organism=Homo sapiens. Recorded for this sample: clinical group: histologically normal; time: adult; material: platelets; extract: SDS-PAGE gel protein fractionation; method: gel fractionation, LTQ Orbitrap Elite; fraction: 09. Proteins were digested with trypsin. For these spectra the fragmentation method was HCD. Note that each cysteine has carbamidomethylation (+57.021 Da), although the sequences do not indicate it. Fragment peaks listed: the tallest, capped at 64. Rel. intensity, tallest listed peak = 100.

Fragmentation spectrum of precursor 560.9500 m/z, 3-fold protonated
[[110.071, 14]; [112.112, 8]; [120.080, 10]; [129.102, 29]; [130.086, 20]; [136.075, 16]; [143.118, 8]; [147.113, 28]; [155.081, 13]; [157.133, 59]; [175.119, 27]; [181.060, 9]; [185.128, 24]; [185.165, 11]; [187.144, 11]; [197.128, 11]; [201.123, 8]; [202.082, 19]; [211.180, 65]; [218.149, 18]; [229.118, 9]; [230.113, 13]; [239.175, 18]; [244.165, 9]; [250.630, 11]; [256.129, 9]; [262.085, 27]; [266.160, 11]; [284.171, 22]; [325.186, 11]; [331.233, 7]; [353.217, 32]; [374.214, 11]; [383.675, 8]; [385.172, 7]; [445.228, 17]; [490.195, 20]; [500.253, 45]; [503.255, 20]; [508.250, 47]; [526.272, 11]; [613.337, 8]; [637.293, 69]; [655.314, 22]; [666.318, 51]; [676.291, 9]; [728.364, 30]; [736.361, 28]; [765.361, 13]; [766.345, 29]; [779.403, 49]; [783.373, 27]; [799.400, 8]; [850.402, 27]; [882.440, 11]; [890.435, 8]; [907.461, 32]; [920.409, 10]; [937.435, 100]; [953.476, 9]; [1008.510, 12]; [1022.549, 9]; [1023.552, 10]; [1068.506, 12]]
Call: (+42.01)-LVNMLDAVQENQHK - confident, 99%
Theoretical neutral mass: 1679.8301 Da
Precursor error: -1.1 ppm
Matched intensity: 27%
Protein's organism: Homo sapiens
Measured neutral mass: 1679.828 Da
Fragment annotation: 500.253 (b4); 728.364 (b6); 129.102 (y1-H2O); 766.345 (y6-NH3); 147.113 (y1); 783.373 (y6); 655.314 (y5); 284.171 (y2); 130.086 (y1-NH3); 110.071 (H immonium); 765.361 (y6-H2O); 1008.510 (b9-H2O); 1068.506 (y9); 266.160 (y2-H2O); 526.272 (y4); 882.440 (y7); 953.476 (y8); 799.400 (b7); 613.337 (b5); 383.675 (y6-NH3^2)